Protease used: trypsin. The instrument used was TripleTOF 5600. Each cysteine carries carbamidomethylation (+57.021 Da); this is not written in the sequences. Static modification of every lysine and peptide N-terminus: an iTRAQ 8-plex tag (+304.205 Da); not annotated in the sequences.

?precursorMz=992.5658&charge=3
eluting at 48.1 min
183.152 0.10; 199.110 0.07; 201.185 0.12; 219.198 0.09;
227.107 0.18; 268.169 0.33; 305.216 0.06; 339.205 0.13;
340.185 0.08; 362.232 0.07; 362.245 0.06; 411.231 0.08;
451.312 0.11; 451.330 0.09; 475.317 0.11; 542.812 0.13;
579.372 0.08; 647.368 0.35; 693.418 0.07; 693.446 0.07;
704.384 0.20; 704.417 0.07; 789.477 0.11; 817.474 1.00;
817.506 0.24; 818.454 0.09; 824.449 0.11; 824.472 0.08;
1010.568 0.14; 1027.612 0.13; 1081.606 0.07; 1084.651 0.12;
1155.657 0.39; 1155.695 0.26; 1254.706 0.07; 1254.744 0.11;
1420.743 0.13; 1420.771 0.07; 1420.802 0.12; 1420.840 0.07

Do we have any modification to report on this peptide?
Yes, namely deamidation on N4.

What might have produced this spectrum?
GIGN[Deamidated]GLPLGAVVTTPEIASVMNQK, probability 98%

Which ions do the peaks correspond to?
451.312 (y1); 579.372 (y2); 693.418 (y3); 824.449 (y4); 1010.568 (y6); 1081.606 (y7); 1420.771 (y10); 362.232 (b1); 475.317 (b2); 647.368 (b4); 704.384 (b5); 817.474 (b6); 1027.612 (b8); 1084.651 (b9); 1155.657 (b10); 1254.744 (b11); 789.477 (a6); 340.185 (int(PEI))